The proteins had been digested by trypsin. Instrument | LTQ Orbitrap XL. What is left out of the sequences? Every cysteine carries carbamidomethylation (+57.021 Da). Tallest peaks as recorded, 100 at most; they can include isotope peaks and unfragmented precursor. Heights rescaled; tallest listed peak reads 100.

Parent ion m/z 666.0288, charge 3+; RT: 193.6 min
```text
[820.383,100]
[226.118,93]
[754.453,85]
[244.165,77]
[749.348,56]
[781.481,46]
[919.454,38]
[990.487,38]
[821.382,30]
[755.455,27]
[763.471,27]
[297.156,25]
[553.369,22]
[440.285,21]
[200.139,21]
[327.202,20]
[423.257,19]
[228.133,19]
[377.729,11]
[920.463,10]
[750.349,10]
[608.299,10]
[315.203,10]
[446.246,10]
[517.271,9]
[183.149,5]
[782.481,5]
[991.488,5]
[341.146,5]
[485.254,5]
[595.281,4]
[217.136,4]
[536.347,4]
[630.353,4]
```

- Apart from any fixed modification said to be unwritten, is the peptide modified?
  No, there is none to report.

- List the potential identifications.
  #1 QVVLILDPQAVASTDMAPK (0.95)

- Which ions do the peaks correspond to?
  200.139 [a2], 226.118 [int PQ], 228.133 [b2], 244.165 [y2], 297.156 [int PQA], 315.203 [y3], 327.202 [b3], 341.146 [int DPQ], 423.257 [b4-NH3], 440.285 [b4], 446.246 [y4], 536.347 [b5-NH3], 553.369 [b5], 608.299 [y12++], 749.348 [y7], 750.349 [y7 M+1], 763.471 [b7-H2O], 781.481 [b7], 782.481 [b7 M+1], 820.383 [y8], 821.382 [y8 M+1], 919.454 [y9], 920.463 [y9 M+1], 990.487 [y10], 991.488 [y10 M+1]

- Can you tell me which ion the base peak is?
  The ion at m/z 820.383 is y8, corresponding to the last 8 residues (ASTDMAPK), charge 1+.

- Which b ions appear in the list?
  b2, b3, b4, b5 and b7.

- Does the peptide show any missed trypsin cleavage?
  No, none.